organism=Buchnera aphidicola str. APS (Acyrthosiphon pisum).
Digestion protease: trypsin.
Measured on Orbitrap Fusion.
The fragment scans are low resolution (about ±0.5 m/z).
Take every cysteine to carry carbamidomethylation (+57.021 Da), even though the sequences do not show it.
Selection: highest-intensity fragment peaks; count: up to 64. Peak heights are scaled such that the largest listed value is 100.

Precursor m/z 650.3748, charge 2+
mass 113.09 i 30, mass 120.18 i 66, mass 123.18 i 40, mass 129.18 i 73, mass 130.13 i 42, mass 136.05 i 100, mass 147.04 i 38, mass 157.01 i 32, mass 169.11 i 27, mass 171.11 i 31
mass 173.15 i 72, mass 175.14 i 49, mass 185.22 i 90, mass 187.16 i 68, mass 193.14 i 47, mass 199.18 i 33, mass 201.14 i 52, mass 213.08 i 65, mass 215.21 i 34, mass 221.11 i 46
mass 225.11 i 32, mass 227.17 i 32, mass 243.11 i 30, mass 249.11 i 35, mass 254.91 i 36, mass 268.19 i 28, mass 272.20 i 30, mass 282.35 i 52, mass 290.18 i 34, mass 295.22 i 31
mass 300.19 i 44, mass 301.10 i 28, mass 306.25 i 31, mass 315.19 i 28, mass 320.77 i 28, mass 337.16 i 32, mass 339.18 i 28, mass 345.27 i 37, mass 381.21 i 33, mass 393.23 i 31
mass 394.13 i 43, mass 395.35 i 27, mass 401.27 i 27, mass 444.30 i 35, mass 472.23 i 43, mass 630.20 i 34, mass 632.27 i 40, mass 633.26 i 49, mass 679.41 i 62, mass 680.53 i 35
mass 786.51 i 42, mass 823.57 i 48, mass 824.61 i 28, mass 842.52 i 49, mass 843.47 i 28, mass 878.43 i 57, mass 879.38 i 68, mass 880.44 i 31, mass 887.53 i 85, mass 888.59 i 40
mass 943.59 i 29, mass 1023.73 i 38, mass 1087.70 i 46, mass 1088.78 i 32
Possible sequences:
1. IVSIGPM[+15.9949]LQGLR (fairly confident)
Theoretical neutral mass: 1298.7380 Da; Error: -2.3 ppm; Share of listed intensity explained: 20%; Observed mass: 1298.735 Da
Marked peaks: a2+ 185.22, y8+ 887.53, b2+ 213.08, y1+ 175.14, y10+ 1087.70, b3+ 300.19, y8+ isotope 888.59, y3+ 345.27, y8++ 444.30, y10+ isotope 1088.78, a3+ 272.20